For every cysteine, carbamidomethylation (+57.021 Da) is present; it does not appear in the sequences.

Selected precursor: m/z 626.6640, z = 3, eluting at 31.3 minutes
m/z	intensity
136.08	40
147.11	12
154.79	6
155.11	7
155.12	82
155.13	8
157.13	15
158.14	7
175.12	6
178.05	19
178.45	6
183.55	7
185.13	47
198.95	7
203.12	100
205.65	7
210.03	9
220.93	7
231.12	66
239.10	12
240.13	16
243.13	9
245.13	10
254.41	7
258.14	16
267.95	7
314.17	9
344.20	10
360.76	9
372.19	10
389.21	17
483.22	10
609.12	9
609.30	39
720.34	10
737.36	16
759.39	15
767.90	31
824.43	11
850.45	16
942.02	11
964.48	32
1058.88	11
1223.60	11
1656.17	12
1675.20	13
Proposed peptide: VMIALEEKNLQGYNQK 99%
Mods: none
Molecular formula: C82H136N22O26S
Monoisotopic mass: 1876.9717 Da
Share of listed intensity explained: 64%
Organism: Salmo salar
Measured neutral mass: 1876.970 Da
Ion assignments:
136.08 → Y immonium
147.11 → y(1)+
157.13 → int IA-CO
185.13 → int IA
203.12 → a(2)+
231.12 → b(2)+
243.13 → int LE
245.13 → int MI
258.14 → y(2)-NH3+
314.17 → int ALE
344.20 → b(3)+
372.19 → y(3)-NH3+
389.21 → y(3)+
609.30 → y(5)+
720.34 → y(6)-NH3+
737.36 → y(6)+
759.39 → y(13)-NH3++
767.90 → y(13)++
824.43 → y(14)++
850.45 → y(7)+
964.48 → y(8)+

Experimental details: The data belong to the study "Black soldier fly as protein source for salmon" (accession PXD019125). The sample is from Salmo salar. The proteins were cleaved with trypsin. Fragmentation by HCD; spectra measured on Q Exactive.